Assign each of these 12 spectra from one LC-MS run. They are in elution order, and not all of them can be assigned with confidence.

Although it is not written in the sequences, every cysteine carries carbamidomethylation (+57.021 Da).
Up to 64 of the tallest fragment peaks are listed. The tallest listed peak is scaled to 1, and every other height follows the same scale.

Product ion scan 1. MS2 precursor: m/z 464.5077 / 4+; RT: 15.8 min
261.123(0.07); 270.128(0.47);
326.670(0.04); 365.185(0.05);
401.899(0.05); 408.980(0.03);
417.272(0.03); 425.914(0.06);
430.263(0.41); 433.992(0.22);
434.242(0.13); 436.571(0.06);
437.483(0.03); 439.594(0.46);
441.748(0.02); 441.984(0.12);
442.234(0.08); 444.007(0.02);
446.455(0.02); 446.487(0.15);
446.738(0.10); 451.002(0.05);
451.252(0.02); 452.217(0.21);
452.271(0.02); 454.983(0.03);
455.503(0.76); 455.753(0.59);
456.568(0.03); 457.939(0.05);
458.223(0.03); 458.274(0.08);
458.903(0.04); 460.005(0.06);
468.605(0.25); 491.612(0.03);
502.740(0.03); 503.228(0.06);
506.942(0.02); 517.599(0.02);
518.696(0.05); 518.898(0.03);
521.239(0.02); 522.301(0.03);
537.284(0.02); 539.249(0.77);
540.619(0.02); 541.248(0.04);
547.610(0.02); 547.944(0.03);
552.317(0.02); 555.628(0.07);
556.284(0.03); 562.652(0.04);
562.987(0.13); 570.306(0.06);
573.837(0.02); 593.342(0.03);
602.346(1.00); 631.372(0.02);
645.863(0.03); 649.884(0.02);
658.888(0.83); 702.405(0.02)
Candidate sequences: {"KVLKQVHPDTGISSKAM(+15.99)": "good"}
Mass error: -0.9 ppm | Backbone bonds with an ion: 6 of 16 | Cleavage: one end was not made by the enzyme
Assigned peaks:
602.346: b11++
658.888: b12++
539.249: y5
270.128: y5++
439.594: b12+++
468.605: b13+++
452.217: y4
261.123: y5-H2O++
503.228: y10-NH3++
460.005: parent-H2O++++
401.899: b11+++
365.185: y3
326.670: y6++
593.342: b11-H2O++
502.740: y10-H2O++
417.272: b7++
649.884: b12-H2O++
521.239: y5-H2O
573.837: b10++
702.405: b13++

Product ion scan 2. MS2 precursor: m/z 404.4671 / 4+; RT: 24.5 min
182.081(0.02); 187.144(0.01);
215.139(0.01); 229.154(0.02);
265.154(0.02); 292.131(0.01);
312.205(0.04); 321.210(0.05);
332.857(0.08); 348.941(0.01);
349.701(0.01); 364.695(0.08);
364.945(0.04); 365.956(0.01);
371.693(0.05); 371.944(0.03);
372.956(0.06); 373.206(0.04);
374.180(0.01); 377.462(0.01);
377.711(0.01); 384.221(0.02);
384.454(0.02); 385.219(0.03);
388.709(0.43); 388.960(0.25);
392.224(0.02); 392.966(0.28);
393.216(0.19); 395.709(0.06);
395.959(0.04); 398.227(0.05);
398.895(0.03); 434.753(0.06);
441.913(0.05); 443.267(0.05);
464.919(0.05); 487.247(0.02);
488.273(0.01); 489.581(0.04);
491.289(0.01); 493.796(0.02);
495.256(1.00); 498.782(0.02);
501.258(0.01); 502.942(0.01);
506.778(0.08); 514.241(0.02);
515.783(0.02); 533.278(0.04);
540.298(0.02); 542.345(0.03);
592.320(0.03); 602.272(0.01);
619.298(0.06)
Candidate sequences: {"RLRVEDVQGRNCL": "good"}
Mass error: -1.7 ppm | Backbone bonds with an ion: 5 of 12 | Cleavage: one end was not made by the enzyme
Assigned peaks:
495.256: b12+++
332.857: b8+++
434.753: b7++
619.298: y5
441.913: b11+++
385.219: b6++
498.782: b8++
374.180: y6++
292.131: y2
602.272: y5-NH3

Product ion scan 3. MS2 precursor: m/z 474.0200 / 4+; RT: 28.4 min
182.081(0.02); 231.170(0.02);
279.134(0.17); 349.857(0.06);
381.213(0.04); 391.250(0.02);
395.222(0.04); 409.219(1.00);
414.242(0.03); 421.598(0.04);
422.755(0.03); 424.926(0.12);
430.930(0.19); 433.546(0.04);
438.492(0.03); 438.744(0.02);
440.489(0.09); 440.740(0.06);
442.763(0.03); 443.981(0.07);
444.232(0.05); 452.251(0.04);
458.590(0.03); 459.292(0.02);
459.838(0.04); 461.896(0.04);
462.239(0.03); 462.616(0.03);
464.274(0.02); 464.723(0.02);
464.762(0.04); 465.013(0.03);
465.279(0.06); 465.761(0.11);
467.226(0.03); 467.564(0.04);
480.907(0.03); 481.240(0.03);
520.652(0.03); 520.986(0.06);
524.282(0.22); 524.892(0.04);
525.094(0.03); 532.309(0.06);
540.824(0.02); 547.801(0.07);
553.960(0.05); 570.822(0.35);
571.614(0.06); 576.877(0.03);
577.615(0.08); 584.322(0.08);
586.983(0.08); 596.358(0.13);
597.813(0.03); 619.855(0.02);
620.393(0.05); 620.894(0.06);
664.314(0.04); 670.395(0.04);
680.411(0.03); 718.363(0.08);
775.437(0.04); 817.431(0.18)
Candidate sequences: no reliable match

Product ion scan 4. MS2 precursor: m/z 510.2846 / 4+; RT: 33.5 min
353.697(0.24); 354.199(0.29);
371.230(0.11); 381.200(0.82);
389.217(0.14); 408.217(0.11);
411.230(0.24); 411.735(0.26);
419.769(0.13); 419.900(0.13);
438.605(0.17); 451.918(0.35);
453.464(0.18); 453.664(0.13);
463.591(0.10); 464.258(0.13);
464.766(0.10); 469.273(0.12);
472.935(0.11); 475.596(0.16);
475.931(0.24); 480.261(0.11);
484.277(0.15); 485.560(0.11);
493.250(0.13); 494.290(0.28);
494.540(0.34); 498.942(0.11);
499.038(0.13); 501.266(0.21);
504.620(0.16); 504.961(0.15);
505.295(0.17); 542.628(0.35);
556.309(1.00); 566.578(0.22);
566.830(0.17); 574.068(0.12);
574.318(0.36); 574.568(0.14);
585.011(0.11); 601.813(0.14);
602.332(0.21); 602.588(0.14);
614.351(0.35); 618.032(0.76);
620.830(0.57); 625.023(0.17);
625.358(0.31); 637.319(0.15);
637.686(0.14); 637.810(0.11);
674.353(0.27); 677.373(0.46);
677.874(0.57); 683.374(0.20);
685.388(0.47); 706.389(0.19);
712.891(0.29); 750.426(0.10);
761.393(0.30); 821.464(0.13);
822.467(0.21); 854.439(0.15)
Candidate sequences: {"KVTDGLAIEPVRHARVGGY": "good"}
Mass error: -1.3 ppm | Backbone bonds with an ion: 7 of 18 | Cleavage: one end was not made by the enzyme
Assigned peaks:
556.309: y10++
620.830: y11++
677.874: y12++ isotope
685.388: b7
677.373: y12++
451.918: y12+++
614.351: b6
712.891: y13++
475.931: y13+++ isotope
501.266: b5
822.467: b15++
475.596: y13+++
464.258: b9++
472.935: b13+++

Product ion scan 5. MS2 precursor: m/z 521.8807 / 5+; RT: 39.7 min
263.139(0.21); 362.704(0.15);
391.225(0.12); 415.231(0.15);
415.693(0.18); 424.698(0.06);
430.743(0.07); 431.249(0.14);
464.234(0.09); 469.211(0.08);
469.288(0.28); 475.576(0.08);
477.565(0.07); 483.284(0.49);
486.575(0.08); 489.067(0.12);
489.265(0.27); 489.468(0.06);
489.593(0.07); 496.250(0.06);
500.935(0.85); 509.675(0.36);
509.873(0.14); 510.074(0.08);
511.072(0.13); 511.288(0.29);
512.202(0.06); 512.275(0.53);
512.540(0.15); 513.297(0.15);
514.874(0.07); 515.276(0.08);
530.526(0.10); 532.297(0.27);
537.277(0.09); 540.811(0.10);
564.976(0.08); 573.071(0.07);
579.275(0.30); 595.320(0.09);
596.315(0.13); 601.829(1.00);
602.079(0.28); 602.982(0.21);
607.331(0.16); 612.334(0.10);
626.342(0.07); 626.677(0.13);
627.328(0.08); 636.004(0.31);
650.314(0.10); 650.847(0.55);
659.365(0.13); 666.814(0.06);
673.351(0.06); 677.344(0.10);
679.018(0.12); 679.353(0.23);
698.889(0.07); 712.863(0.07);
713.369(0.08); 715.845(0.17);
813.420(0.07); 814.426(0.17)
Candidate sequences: {"RPSKTEVDEDIVRDKLQVGRTY picked at isotope +1": "good"}
Backbone bonds with an ion: 7 of 21
Assigned peaks:
483.284: y12+++
636.004: y16+++
579.275: b10++
469.288: b4
679.353: y17+++ isotope
602.982: y15+++
659.365: y11-NH3++
679.018: y17+++
595.320: y5
496.250: y4

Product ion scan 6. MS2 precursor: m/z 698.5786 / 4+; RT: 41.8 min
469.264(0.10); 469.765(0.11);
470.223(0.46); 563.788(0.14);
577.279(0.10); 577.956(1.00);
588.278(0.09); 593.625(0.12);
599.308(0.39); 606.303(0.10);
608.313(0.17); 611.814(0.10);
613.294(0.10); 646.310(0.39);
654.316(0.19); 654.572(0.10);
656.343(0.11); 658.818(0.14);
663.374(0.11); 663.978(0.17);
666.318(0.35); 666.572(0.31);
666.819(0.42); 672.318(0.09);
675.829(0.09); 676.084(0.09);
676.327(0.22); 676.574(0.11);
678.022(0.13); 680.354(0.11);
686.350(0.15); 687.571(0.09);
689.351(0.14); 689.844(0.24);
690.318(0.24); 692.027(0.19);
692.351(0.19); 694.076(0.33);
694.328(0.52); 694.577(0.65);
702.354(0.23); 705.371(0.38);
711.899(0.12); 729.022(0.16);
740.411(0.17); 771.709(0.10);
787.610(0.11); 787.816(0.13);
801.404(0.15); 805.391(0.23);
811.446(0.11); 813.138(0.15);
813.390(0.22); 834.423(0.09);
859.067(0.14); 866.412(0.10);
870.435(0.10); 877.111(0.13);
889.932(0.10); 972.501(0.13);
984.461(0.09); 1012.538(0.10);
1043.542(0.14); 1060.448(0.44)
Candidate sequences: {"EACTQARNEGRDLAREGGDVIRSAC": "tentative"}
Assigned peaks:
577.956: y16+++
694.577: parent-NH3++++ isotope
694.328: parent-NH3++++
1060.448: b9
666.819: y24++++ 2nd isotope
705.371: y6
666.318: y24++++
694.076: parent-H2O++++
666.572: y24++++ isotope
702.354: y13++
606.303: y5

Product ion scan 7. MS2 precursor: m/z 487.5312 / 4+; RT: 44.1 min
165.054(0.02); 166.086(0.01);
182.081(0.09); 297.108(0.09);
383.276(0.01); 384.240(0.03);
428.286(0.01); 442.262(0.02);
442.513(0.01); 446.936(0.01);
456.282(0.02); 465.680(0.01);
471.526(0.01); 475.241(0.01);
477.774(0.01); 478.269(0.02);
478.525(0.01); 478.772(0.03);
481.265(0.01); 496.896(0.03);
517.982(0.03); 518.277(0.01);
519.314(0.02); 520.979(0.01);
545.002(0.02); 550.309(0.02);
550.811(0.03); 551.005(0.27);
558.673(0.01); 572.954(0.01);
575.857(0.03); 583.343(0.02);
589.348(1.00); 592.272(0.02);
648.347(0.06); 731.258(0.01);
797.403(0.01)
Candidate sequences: {"RVRPSSIQIIKTATVDY": "good"}
Mass error: +0.4 ppm | Backbone bonds with an ion: 5 of 16 | Cleavage: one end was not made by the enzyme
Assigned peaks:
589.348: b16+++
551.005: b15+++
182.081: y1
297.108: y2
575.857: b10++
517.982: b14+++
384.240: b10+++
519.314: b9++
442.262: int. SIQI
797.403: y7

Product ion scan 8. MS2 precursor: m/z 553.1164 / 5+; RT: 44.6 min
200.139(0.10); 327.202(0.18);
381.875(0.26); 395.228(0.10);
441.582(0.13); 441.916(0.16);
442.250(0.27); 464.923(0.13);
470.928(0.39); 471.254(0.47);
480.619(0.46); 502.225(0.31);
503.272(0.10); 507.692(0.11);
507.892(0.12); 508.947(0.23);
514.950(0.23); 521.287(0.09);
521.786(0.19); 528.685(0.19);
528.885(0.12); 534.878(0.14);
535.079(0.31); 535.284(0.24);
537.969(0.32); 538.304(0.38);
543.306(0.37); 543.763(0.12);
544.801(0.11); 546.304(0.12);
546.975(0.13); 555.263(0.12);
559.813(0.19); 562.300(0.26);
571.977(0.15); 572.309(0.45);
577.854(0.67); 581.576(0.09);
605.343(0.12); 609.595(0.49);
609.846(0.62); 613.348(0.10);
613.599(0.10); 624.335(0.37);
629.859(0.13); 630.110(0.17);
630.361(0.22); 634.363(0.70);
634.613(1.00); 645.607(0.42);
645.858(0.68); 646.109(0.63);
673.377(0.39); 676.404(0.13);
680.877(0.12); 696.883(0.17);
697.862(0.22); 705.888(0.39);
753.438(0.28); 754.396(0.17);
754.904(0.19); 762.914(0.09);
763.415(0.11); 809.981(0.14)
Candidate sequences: {"NLVIVKKGEQELPGLTDEEKPRIR": "tentative"}
Assigned peaks:
572.309: y9++
705.888: y12++
470.928: y12+++
753.438: b14++
381.875: y9+++
521.786: y8++
327.202: b3
696.883: y12-H2O++
809.981: b15++
676.404: b12++
507.892: y22^5 isotope
507.692: y22^5
200.139: a2

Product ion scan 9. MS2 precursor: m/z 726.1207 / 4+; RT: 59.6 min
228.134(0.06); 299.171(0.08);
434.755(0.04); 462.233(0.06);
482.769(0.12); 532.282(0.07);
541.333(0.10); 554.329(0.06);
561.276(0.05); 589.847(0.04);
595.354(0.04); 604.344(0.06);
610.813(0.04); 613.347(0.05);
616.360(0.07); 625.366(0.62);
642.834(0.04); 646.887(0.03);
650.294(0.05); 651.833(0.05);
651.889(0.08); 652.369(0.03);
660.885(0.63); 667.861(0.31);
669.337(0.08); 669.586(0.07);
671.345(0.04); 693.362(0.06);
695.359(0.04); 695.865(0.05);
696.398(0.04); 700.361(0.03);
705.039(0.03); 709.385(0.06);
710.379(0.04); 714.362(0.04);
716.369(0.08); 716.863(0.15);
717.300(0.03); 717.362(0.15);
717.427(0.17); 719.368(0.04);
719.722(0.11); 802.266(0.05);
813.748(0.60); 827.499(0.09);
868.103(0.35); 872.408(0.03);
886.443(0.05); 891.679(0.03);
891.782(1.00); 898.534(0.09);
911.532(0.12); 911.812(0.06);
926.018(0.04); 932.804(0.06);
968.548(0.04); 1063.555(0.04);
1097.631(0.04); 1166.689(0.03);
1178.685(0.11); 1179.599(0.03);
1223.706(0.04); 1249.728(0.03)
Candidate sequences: {"NIAYPATGCQKKLEVDDEAKLRAFY picked at isotope +1": "tentative"}
Assigned peaks:
891.782: y23+++
813.748: y21+++
868.103: y22+++
299.171: b3
462.233: b4
228.134: b2
886.443: b16-NH3++
434.755: y7++

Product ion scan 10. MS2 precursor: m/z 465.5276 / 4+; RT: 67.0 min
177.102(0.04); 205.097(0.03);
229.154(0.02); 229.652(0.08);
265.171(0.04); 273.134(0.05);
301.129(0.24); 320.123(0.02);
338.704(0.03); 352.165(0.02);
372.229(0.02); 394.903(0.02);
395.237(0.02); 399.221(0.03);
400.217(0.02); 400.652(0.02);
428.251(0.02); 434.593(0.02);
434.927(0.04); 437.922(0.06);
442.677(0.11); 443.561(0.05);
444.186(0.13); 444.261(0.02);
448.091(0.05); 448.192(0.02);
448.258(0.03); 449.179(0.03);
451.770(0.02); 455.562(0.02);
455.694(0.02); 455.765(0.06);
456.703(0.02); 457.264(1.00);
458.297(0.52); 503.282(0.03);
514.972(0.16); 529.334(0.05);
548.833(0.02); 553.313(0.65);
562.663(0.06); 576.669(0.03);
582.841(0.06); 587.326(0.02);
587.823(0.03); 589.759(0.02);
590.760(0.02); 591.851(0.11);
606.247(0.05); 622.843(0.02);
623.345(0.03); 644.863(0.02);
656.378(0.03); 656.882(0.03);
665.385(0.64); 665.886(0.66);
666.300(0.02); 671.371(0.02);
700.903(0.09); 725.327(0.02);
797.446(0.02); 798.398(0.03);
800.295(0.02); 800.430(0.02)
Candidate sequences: {"AGLSDRRLIISFAPKTL picked at isotope +1": "tentative"}
Assigned peaks:
665.886: b12++ isotope
665.385: b12++
458.297: y4
591.851: b11++
700.903: b13++
229.652: y4++
582.841: b11-H2O++
529.334: y5
265.171: y5++
656.882: b12-H2O++ isotope
656.378: b12-H2O++
338.704: y6++
444.261: int. FAPK
395.237: b11+++ isotope
394.903: b11+++

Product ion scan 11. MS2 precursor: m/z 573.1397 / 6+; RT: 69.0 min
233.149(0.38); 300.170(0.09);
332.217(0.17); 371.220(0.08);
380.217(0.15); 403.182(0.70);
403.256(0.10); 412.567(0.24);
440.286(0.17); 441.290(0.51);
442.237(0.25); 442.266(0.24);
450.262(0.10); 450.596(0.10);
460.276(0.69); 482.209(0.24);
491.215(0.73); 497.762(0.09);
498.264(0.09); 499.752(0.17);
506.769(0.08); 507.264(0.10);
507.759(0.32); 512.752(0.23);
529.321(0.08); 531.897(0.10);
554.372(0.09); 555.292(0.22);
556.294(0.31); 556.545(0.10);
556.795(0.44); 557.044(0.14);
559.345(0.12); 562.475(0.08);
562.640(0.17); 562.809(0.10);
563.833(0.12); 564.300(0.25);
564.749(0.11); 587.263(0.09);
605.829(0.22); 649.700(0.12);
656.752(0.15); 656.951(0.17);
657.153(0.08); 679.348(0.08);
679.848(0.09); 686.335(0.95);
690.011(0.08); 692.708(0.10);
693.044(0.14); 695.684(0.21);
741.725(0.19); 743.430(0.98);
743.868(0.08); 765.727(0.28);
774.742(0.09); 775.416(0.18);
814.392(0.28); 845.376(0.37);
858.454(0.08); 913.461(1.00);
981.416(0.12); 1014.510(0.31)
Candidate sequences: {"GPGLNKAGKFPAPINKNLEEM(+15.99)VLDTKCSIKF picked at isotope +1": "fair"}
Assigned peaks:
556.795: y9++ isotope
556.294: y9++
765.727: y19+++
442.237: y7++
412.567: b13+++
605.829: y10++
695.684: y17+++
741.725: b21+++
499.752: y8++
380.217: b12+++
693.044: b20+++ isotope
649.700: b19+++
450.596: b14+++ isotope
692.708: b20+++
450.262: b14+++
679.848: y11++ isotope
774.742: b22+++
679.348: y11++
743.868: y12++

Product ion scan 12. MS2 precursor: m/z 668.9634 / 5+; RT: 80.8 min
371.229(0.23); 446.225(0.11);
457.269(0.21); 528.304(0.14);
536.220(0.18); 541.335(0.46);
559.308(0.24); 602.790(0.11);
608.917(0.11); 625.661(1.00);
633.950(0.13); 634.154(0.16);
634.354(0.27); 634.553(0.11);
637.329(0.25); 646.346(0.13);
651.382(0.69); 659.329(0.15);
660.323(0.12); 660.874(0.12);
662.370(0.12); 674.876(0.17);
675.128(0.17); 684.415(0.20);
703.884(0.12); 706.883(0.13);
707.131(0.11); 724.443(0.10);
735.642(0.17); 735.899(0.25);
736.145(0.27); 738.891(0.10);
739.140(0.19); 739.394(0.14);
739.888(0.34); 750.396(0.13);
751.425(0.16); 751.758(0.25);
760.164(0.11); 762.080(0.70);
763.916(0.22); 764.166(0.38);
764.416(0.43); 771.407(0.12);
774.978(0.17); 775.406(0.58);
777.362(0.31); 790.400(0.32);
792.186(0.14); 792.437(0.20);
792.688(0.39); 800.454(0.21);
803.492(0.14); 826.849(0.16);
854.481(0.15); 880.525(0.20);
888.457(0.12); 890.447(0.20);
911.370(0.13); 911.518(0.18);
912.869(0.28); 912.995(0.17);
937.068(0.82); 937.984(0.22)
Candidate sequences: {"SSLLEDRKNTIVKNLEEANQRAIEAEQKL picked at isotope +1": "tentative", "KEEELKRKEQELERRRKEEEEQRKK": "speculative"}
Assigned peaks (best match):
634.354: y27^5 2nd isotope
371.229: y3-NH3
634.154: y27^5 isotope
633.950: y27^5
750.396: y13++
634.553: y27^5 3rd isotope

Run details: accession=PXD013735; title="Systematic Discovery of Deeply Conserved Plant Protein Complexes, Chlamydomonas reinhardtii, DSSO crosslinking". Taxonomy: Chlamydomonas reinhardtii. Sample conditions: run type: fraction series; strain: UTEX 90; material: whole-cell native extract; treatment: DSSO crosslinking (0.5 mM, 1 hour); extract: size exclusion chromatography fraction of native extract; fraction: SEC fraction 6. Digestion protease: chymotrypsin. Fragment spectra were generated by CID and measured on Orbitrap Fusion Lumos.